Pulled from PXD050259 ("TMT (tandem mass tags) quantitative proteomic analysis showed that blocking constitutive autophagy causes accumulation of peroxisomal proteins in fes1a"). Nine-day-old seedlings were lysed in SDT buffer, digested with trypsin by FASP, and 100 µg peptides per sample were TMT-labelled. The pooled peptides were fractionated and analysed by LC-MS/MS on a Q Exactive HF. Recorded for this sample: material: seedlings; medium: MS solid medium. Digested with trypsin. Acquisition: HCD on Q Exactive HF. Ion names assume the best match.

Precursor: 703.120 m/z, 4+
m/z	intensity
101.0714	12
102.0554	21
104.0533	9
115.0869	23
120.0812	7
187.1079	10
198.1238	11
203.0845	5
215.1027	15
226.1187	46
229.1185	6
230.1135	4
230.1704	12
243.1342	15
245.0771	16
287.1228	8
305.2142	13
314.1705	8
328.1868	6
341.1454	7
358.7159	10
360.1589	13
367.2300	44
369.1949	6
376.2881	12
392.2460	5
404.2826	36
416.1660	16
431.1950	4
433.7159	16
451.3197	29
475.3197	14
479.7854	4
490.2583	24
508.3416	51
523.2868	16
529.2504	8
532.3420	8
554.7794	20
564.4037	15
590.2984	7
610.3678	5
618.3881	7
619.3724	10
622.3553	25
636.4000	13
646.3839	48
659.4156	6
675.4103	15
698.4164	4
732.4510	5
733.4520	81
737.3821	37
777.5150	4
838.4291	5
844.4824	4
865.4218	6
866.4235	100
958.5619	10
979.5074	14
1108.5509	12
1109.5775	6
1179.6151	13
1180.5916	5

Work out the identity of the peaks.
y1 +K[TMTpro] 451.3197
y2 +G 508.3416
y3 +Q 636.4000
y4 +P 733.4520
y4++ 367.2300
y6 +PQ 958.5619
y6++ 479.7854
b1 +[TMTpro]-S 392.2460
b2 +M 523.2868
b3 +V 622.3553
b4 +D 737.3821
b5 +E 866.4235
b6 +L 979.5074
b7 +E 1108.5509
y3-H2O 618.3881
y3-NH3 619.3724
y4-NH3++ 358.7159
y5-NH3 844.4824
a5 838.4291
int. VD-CO 187.1079
int. PQ-CO 198.1238
int. AM 203.0845
int. VD 215.1027
int. PQ 226.1187
int. LD 229.1185
int. EL 243.1342
int. DE 245.0771
int. LEA 314.1705
int. LDV 328.1868
int. DPQ 341.1454
int. MLD 360.1589
int. AMLD 431.1950
Imm-Q 101.0714
Imm-E 102.0554
Imm-M 104.0533
tag ion 305.2142

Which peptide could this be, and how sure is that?
* [TMTpro]-SMVDELEAMLDVVDPQPQGK[TMTpro]: 0.99